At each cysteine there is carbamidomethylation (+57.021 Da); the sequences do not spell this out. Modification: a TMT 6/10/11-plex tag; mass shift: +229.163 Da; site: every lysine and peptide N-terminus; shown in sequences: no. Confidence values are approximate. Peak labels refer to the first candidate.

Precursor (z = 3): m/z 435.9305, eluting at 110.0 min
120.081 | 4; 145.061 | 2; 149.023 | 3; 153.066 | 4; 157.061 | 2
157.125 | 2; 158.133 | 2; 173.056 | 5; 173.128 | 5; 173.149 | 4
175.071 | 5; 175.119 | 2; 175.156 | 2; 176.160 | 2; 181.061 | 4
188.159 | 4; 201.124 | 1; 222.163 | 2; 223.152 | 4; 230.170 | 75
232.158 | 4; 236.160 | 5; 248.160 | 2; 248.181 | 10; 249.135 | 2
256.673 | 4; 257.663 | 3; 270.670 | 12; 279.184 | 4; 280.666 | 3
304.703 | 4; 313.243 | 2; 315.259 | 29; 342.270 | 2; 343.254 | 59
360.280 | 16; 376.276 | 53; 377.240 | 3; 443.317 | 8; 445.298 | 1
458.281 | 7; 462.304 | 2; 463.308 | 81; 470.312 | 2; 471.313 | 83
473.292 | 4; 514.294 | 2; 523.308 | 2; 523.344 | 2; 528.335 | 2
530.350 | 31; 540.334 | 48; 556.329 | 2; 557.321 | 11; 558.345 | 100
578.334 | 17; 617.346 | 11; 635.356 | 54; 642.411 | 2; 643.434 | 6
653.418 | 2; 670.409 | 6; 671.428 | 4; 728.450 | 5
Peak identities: [(376.28, "y1 +K"), (463.31, "y2 +S"), (232.16, "y2++"), (578.33, "y3 +D"), (635.36, "y4 +G"), (343.25, "b1 +I"), (471.31, "b2 +Q"), (558.35, "b3 +S"), (671.43, "b4 +L"), (728.45, "b5 +G"), (445.30, "y2-H2O"), (223.15, "y2-H2O++"), (280.67, "y3-H2O++"), (617.35, "y4-H2O"), (540.33, "b3-H2O"), (653.42, "b4-H2O"), (315.26, "a1"), (443.32, "a2"), (530.35, "a3"), (643.43, "a4"), (145.06, "internal GD-CO"), (173.06, "internal GD"), (173.13, "internal SL-CO"), (201.12, "internal SL"), (230.17, "whole tag")]
Suggested sequence: IQSLGDSK
Confidence: 99%
Modified residues: only the fixed ones; Error: -0.7 ppm; Share of listed intensity explained: 82%; Cleavages seen: 7 of 7; Protein: Alanine--tRNA ligase, cytoplasmic (AARS1, P49588); Protein positions: 397-404; Taxon: Homo sapiens; Precursor neutral mass: 1304.770 Da

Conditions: The sample was prepared from Homo sapiens. Sample details: material: lung tissue; clinical group: never-smoker lung adenocarcinoma without EGFR or ALK alteration; extract: tryptic peptides, high-pH reversed-phase fraction, global proteome; fraction: 6. Protease for the digest: trypsin. MS2 spectra: HCD, acquired on Q Exactive.